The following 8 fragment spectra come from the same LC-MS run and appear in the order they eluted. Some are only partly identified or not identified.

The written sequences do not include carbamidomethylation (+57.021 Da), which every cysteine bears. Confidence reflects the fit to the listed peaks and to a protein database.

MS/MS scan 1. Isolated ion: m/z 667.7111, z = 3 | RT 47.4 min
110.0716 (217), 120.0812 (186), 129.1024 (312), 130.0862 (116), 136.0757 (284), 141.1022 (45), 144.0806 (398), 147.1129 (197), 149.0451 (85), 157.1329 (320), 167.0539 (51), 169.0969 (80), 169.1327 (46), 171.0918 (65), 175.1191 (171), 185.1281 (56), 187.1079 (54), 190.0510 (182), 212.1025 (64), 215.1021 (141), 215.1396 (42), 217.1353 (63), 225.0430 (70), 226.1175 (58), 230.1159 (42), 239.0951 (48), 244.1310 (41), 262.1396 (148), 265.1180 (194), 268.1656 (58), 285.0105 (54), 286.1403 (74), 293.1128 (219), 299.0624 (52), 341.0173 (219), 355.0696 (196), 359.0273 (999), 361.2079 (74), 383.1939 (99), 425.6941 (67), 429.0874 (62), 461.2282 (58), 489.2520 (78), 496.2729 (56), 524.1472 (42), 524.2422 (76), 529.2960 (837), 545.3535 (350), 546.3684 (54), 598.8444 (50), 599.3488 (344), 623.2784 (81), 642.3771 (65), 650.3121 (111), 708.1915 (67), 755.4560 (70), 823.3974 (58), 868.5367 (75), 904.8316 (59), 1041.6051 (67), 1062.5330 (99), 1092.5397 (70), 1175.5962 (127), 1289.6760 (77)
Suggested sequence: ALPNGSSVHNGVLIIPAVDK
Probability: 0.90
Mass error: +3.0 ppm
Protein match: Basement membrane-specific heparan sulfate proteoglycan core protein isoform X32 (LOC409722, A0A7M7MMJ1)
Observed mass: 2000.111 Da
Fragment assignments:
110.0716 217 imm H
120.0812 186 unassigned
129.1024 312 y1-H2O
130.0862 116 y1-NH3
136.0757 284 unassigned
141.1022 45 unassigned
144.0806 398 unassigned
147.1129 197 y1
149.0451 85 unassigned
157.1329 320 a2
167.0539 51 unassigned
169.0969 80 unassigned
169.1327 46 unassigned
171.0918 65 unassigned
175.1191 171 unassigned
185.1281 56 b2
187.1079 54 unassigned
190.0510 182 unassigned
212.1025 64 unassigned
215.1021 141 unassigned
215.1396 42 unassigned
217.1353 63 unassigned
225.0430 70 unassigned
226.1175 58 unassigned
230.1159 42 unassigned
239.0951 48 unassigned
244.1310 41 y2-H2O
262.1396 148 y2
265.1180 194 unassigned
268.1656 58 internal-PAV
285.0105 54 unassigned
286.1403 74 internal-AVD
293.1128 219 unassigned
299.0624 52 unassigned
341.0173 219 unassigned
355.0696 196 unassigned
359.0273 999 unassigned
361.2079 74 y3
383.1939 99 internal-PAVD
425.6941 67 unassigned
429.0874 62 unassigned
461.2282 58 unassigned
489.2520 78 unassigned
496.2729 56 unassigned
524.1472 42 unassigned
524.2422 76 unassigned
529.2960 837 y5
545.3535 350 unassigned
546.3684 54 unassigned
598.8444 50 unassigned
599.3488 344 unassigned
623.2784 81 unassigned
642.3771 65 y6
650.3121 111 unassigned
708.1915 67 unassigned
755.4560 70 y7
823.3974 58 unassigned
868.5367 75 y8
904.8316 59 unassigned
1041.6051 67 unassigned
1062.5330 99 unassigned
1092.5397 70 unassigned
1175.5962 127 unassigned
1289.6760 77 unassigned

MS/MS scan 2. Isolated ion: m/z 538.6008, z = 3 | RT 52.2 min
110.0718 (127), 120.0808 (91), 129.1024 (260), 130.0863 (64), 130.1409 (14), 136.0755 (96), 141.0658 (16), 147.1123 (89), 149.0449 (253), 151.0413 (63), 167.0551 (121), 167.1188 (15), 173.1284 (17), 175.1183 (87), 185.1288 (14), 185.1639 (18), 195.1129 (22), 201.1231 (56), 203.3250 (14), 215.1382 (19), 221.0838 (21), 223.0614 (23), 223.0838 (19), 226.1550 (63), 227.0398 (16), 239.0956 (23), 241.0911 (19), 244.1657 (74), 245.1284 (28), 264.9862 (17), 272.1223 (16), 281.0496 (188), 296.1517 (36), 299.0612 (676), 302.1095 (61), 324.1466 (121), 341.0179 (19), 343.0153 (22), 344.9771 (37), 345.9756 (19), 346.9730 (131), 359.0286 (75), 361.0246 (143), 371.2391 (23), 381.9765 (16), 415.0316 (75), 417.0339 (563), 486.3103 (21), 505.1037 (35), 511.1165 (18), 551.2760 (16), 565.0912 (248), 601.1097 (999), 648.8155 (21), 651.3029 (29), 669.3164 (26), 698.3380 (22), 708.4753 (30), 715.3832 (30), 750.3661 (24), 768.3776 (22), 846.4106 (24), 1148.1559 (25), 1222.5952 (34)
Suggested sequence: HWPFTVMNDGGKPK
Probability: 0.90
Mass error: -0.9 ppm
Protein match: Heat shock 70 kDa protein cognate 4 (410620, A0A7M6UVC2)
Observed mass: 1612.781 Da
Fragment assignments:
110.0718 127 imm H
120.0808 91 imm F
129.1024 260 y1-H2O
130.0863 64 y1-NH3
130.1409 14 unassigned
136.0755 96 unassigned
141.0658 16 unassigned
147.1123 89 y1
149.0449 253 unassigned
151.0413 63 unassigned
167.0551 121 unassigned
167.1188 15 unassigned
173.1284 17 unassigned
175.1183 87 unassigned
185.1288 14 unassigned
185.1639 18 unassigned
195.1129 22 unassigned
201.1231 56 unassigned
203.3250 14 unassigned
215.1382 19 unassigned
221.0838 21 unassigned
223.0614 23 unassigned
223.0838 19 unassigned
226.1550 63 y2-H2O
227.0398 16 unassigned
239.0956 23 unassigned
241.0911 19 unassigned
244.1657 74 y2
245.1284 28 unassigned
264.9862 17 unassigned
272.1223 16 unassigned
281.0496 188 unassigned
296.1517 36 a2
299.0612 676 unassigned
302.1095 61 unassigned
324.1466 121 b2
341.0179 19 unassigned
343.0153 22 unassigned
344.9771 37 unassigned
345.9756 19 unassigned
346.9730 131 unassigned
359.0286 75 unassigned
361.0246 143 unassigned
371.2391 23 unassigned
381.9765 16 unassigned
415.0316 75 unassigned
417.0339 563 unassigned
486.3103 21 y5
505.1037 35 unassigned
511.1165 18 unassigned
551.2760 16 unassigned
565.0912 248 unassigned
601.1097 999 unassigned
648.8155 21 unassigned
651.3029 29 b5-H2O
669.3164 26 b5
698.3380 22 y7-NH3
708.4753 30 unassigned
715.3832 30 y7
750.3661 24 b6-H2O
768.3776 22 b6
846.4106 24 y8
1148.1559 25 unassigned
1222.5952 34 unassigned

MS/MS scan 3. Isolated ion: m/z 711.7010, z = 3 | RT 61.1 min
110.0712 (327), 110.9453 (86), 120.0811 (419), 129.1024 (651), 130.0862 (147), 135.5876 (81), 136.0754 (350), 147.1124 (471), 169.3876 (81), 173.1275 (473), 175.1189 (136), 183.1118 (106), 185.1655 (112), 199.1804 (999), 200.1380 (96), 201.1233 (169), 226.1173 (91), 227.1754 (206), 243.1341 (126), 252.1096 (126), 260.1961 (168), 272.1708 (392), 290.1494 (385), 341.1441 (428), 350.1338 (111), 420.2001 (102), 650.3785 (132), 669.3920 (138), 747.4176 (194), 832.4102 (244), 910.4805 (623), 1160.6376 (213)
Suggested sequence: IIENPQDYHIYEGLSTLK
Probability: 0.90
Mass error: +1.0 ppm
Protein match: Sarcalumenin isoform X1 (LOC100576703, A0A7M7L6D1)
Observed mass: 2132.081 Da
Fragment assignments:
110.0712 327 imm H
110.9453 86 unassigned
120.0811 419 unassigned
129.1024 651 y1-H2O
130.0862 147 y1-NH3
135.5876 81 unassigned
136.0754 350 imm Y
147.1124 471 y1
169.3876 81 unassigned
173.1275 473 internal-LS-CO
175.1189 136 unassigned
183.1118 106 internal-LS-H2O
185.1655 112 unassigned
199.1804 999 a2
200.1380 96 unassigned
201.1233 169 internal-LS
226.1173 91 internal-PQ
227.1754 206 b2
243.1341 126 internal-IE
252.1096 126 unassigned
260.1961 168 y2
272.1708 392 unassigned
290.1494 385 unassigned
341.1441 428 internal-ENP
350.1338 111 internal-YEG
420.2001 102 unassigned
650.3785 132 unassigned
669.3920 138 unassigned
747.4176 194 y7
832.4102 244 y14^2+
910.4805 623 y8
1160.6376 213 y10

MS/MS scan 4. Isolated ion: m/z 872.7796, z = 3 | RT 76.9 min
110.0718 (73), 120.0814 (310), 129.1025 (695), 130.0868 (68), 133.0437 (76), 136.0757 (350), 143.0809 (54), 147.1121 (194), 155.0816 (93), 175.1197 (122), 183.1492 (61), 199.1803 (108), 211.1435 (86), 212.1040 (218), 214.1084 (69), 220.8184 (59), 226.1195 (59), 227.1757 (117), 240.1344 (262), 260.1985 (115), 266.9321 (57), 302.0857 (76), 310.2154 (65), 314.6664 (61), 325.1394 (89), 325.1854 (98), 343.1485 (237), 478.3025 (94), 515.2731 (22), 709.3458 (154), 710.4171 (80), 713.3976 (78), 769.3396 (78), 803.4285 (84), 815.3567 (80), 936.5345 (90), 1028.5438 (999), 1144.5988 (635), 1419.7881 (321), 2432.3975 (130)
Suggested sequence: LLEEPIVAAYCVTEPGAGSDVANIK
Probability: 0.90
Mass error: +0.6 ppm
Protein match: Medium-chain specific acyl-CoA dehydrogenase, mitochondrial (408567, A0A7M7R2U7)
Observed mass: 2615.317 Da
Fragment assignments:
110.0718 73 unassigned
120.0814 310 unassigned
129.1025 695 y1-H2O
130.0868 68 y1-NH3
133.0437 76 imm C(cam)
136.0757 350 imm Y
143.0809 54 unassigned
147.1121 194 y1
155.0816 93 unassigned
175.1197 122 unassigned
183.1492 61 unassigned
199.1803 108 a2
211.1435 86 unassigned
212.1040 218 unassigned
214.1084 69 unassigned
220.8184 59 unassigned
226.1195 59 internal-PGA
227.1757 117 b2
240.1344 262 unassigned
260.1985 115 y2
266.9321 57 unassigned
302.0857 76 unassigned
310.2154 65 internal-PIV
314.6664 61 unassigned
325.1394 89 unassigned
325.1854 98 unassigned
343.1485 237 unassigned
478.3025 94 unassigned
515.2731 22 unassigned
709.3458 154 unassigned
710.4171 80 unassigned
713.3976 78 unassigned
769.3396 78 unassigned
803.4285 84 y8
815.3567 80 unassigned
936.5345 90 b9
1028.5438 999 y11
1144.5988 635 unassigned
1419.7881 321 unassigned
2432.3975 130 unassigned

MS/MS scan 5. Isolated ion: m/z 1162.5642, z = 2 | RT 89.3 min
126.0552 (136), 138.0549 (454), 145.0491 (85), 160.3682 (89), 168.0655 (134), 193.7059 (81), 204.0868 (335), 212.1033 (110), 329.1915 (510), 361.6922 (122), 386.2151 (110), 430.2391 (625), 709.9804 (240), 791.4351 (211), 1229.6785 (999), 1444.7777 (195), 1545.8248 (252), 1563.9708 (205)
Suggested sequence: DPNTGFM[Oxidation]TNTPLEVFTITPGR
Probability: 0.90
Mass error: -0.7 ppm
Observed mass: 2323.114 Da
Fragment assignments:
126.0552 136 unassigned
138.0549 454 unassigned
145.0491 85 unassigned
160.3682 89 unassigned
168.0655 134 unassigned
193.7059 81 unassigned
204.0868 335 unassigned
212.1033 110 internal-PN
329.1915 510 y3
361.6922 122 unassigned
386.2151 110 unassigned
430.2391 625 y4
709.9804 240 unassigned
791.4351 211 y7
1229.6785 999 y11
1444.7777 195 y13
1545.8248 252 y14
1563.9708 205 unassigned

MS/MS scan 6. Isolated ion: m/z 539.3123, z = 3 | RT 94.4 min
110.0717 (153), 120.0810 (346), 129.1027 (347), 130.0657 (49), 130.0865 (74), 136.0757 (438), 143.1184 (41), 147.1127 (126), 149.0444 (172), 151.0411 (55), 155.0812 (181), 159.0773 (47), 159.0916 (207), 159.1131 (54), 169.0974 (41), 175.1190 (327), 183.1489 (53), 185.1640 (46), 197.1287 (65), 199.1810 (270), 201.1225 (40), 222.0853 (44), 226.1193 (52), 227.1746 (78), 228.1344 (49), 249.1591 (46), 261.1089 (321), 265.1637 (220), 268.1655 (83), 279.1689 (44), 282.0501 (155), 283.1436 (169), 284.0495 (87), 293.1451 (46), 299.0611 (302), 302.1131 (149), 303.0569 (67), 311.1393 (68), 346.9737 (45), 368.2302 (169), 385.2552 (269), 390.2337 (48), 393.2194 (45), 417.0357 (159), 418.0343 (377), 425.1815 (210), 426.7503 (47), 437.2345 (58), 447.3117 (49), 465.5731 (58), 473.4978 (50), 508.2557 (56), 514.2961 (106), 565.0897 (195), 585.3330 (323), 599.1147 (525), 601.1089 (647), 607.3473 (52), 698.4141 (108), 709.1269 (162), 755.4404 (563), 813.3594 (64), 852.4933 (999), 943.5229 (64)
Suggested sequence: LIYFNIPGLAEPIR
Probability: 0.99
Mass error: +1.1 ppm
Protein match: glutathione transferase (GstS1, C3VMN1)
Observed mass: 1614.915 Da
Fragment assignments:
110.0717 153 unassigned
120.0810 346 imm F
129.1027 347 unassigned
130.0657 49 unassigned
130.0865 74 unassigned
136.0757 438 imm Y
143.1184 41 unassigned
147.1127 126 unassigned
149.0444 172 unassigned
151.0411 55 unassigned
155.0812 181 unassigned
159.0773 47 unassigned
159.0916 207 unassigned
159.1131 54 unassigned
169.0974 41 unassigned
175.1190 327 y1
183.1489 53 unassigned
185.1640 46 unassigned
197.1287 65 unassigned
199.1810 270 a2
201.1225 40 unassigned
222.0853 44 unassigned
226.1193 52 unassigned
227.1746 78 b2
228.1344 49 unassigned
249.1591 46 unassigned
261.1089 321 unassigned
265.1637 220 unassigned
268.1655 83 internal-IPG
279.1689 44 unassigned
282.0501 155 unassigned
283.1436 169 unassigned
284.0495 87 unassigned
293.1451 46 unassigned
299.0611 302 unassigned
302.1131 149 unassigned
303.0569 67 unassigned
311.1393 68 unassigned
346.9737 45 unassigned
368.2302 169 y3-NH3
385.2552 269 y3
390.2337 48 b3
393.2194 45 unassigned
417.0357 159 unassigned
418.0343 377 unassigned
425.1815 210 internal-YFN
426.7503 47 y8^2+
437.2345 58 unassigned
447.3117 49 unassigned
465.5731 58 unassigned
473.4978 50 unassigned
508.2557 56 unassigned
514.2961 106 y4
565.0897 195 unassigned
585.3330 323 y5
599.1147 525 unassigned
601.1089 647 unassigned
607.3473 52 unassigned
698.4141 108 y6
709.1269 162 unassigned
755.4404 563 y7
813.3594 64 unassigned
852.4933 999 y8
943.5229 64 unassigned

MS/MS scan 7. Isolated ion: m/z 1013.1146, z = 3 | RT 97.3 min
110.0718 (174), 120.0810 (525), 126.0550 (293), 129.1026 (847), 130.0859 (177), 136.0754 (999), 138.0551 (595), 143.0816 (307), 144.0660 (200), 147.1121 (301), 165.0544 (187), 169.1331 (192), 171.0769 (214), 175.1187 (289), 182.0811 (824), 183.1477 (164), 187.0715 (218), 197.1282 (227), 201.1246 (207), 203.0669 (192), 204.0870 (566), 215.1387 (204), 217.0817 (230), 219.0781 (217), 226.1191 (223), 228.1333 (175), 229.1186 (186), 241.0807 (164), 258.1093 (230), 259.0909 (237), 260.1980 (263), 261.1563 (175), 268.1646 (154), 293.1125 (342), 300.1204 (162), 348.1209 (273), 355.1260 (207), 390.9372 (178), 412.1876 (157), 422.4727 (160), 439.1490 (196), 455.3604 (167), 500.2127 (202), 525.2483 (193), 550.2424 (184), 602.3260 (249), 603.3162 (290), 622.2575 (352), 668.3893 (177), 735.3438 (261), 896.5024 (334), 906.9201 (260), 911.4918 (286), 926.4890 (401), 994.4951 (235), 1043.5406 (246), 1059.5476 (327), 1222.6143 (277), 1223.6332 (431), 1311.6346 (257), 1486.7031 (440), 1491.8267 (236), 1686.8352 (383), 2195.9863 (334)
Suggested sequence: SDTSEEETEEDVSLEENAFEHLQELK
Probability: 0.60
Close rivals: another sequence or form (confidence 0.40)
Observed mass: 3036.322 Da
Fragment assignments:
110.0718 174 imm H
120.0810 525 imm F
126.0550 293 unassigned
129.1026 847 y1-H2O
130.0859 177 y1-NH3
136.0754 999 unassigned
138.0551 595 unassigned
143.0816 307 unassigned
144.0660 200 unassigned
147.1121 301 y1
165.0544 187 unassigned
169.1331 192 unassigned
171.0769 214 unassigned
175.1187 289 unassigned
182.0811 824 unassigned
183.1477 164 unassigned
187.0715 218 unassigned
197.1282 227 unassigned
201.1246 207 unassigned
203.0669 192 b2
204.0870 566 unassigned
215.1387 204 unassigned
217.0817 230 unassigned
219.0781 217 unassigned
226.1191 223 unassigned
228.1333 175 unassigned
229.1186 186 unassigned
241.0807 164 unassigned
258.1093 230 unassigned
259.0909 237 unassigned
260.1980 263 y2
261.1563 175 unassigned
268.1646 154 unassigned
293.1125 342 unassigned
300.1204 162 unassigned
348.1209 273 unassigned
355.1260 207 unassigned
390.9372 178 unassigned
412.1876 157 unassigned
422.4727 160 unassigned
439.1490 196 unassigned
455.3604 167 unassigned
500.2127 202 unassigned
525.2483 193 unassigned
550.2424 184 unassigned
602.3260 249 unassigned
603.3162 290 unassigned
622.2575 352 unassigned
668.3893 177 unassigned
735.3438 261 y12-NH3^2+
896.5024 334 unassigned
906.9201 260 unassigned
911.4918 286 unassigned
926.4890 401 unassigned
994.4951 235 unassigned
1043.5406 246 y8
1059.5476 327 unassigned
1222.6143 277 unassigned
1223.6332 431 unassigned
1311.6346 257 unassigned
1486.7031 440 y12
1491.8267 236 unassigned
1686.8352 383 y14
2195.9863 334 unassigned

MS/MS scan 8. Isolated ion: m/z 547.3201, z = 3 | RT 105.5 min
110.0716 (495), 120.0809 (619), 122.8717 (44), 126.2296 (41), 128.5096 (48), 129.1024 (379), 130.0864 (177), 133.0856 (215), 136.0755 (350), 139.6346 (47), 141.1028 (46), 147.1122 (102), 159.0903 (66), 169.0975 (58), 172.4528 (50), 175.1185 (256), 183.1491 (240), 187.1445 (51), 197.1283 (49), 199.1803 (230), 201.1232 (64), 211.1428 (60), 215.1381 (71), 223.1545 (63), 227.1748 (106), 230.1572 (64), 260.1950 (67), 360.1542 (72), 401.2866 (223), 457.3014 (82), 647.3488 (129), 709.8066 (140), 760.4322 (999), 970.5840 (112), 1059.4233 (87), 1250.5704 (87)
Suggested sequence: LIELSNPILMDLIR
Probability: 0.90
Mass error: +0.4 ppm
Protein match: Lon protease homolog, mitochondrial (409459, A0A7M7IKX3)
Observed mass: 1638.938 Da
Fragment assignments:
110.0716 495 unassigned
120.0809 619 unassigned
122.8717 44 unassigned
126.2296 41 unassigned
128.5096 48 unassigned
129.1024 379 unassigned
130.0864 177 unassigned
133.0856 215 unassigned
136.0755 350 unassigned
139.6346 47 unassigned
141.1028 46 unassigned
147.1122 102 unassigned
159.0903 66 unassigned
169.0975 58 unassigned
172.4528 50 unassigned
175.1185 256 y1
183.1491 240 unassigned
187.1445 51 unassigned
197.1283 49 unassigned
199.1803 230 a2
201.1232 64 unassigned
211.1428 60 unassigned
215.1381 71 unassigned
223.1545 63 unassigned
227.1748 106 b2
230.1572 64 unassigned
260.1950 67 unassigned
360.1542 72 unassigned
401.2866 223 y3
457.3014 82 unassigned
647.3488 129 y5
709.8066 140 unassigned
760.4322 999 y6
970.5840 112 y8
1059.4233 87 unassigned
1250.5704 87 unassigned

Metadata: The specimen is from Apis mellifera. Proteolytic enzyme: trypsin. Mass spectrometer used: Q Exactive.